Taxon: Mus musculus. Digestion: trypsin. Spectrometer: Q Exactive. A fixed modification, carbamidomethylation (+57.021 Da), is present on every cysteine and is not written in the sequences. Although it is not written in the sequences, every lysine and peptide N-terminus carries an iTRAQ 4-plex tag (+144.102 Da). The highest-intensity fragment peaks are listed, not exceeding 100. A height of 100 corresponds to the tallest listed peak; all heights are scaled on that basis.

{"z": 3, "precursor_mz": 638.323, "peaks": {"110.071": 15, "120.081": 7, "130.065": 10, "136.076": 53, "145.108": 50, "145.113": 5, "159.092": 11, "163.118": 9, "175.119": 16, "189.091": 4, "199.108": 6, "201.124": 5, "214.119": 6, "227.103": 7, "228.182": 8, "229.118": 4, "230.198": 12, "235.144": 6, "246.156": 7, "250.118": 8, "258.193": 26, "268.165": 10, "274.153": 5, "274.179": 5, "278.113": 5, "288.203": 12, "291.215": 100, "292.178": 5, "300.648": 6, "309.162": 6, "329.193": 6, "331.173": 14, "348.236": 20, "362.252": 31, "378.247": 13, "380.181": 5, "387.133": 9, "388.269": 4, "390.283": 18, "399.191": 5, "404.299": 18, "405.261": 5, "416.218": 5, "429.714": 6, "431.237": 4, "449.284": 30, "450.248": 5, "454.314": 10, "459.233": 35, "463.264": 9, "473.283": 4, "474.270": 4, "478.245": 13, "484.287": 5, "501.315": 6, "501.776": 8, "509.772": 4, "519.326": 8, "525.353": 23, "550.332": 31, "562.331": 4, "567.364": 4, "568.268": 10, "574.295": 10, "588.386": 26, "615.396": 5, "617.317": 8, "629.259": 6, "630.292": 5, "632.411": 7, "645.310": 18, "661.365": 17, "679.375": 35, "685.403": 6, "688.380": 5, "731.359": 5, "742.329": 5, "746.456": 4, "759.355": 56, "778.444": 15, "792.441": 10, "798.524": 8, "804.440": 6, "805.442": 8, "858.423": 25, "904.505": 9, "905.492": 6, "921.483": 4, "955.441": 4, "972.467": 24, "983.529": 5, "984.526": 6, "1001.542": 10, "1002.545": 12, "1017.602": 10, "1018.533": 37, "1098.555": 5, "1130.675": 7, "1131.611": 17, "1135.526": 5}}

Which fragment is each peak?
291.215  y1
362.252  y2
449.284  y3
550.332  y4
679.375  y5
778.444  y6
331.173  b2
459.233  b3
645.310  b4
759.355  b5
858.423  b6
972.467  b7
1135.526  b8
661.365  y5-H2O
742.329  b5-NH3
955.441  b7-NH3
431.237  a3
617.317  a4
731.359  a5
201.124  internal-VE-CO
214.119  internal-NV
229.118  internal-VE
250.118  internal-NY-CO
278.113  internal-NY
136.076  immonium Y
159.092  immonium W
145.108  intact tag

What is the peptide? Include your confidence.
ADQWNVNYVETSAK
Probability correct: 99%

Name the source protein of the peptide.
Ras-related protein Ral-A (Rala, P63321), residues 146 to 159.

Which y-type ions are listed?
y1, y2, y3, y4, y5 and y6.

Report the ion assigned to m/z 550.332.
The m/z 550.332 peak is y4, meaning the last 4 residues (TSAK), charge 1+.

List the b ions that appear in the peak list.
b2, b3, b4, b5, b6, b7 and b8.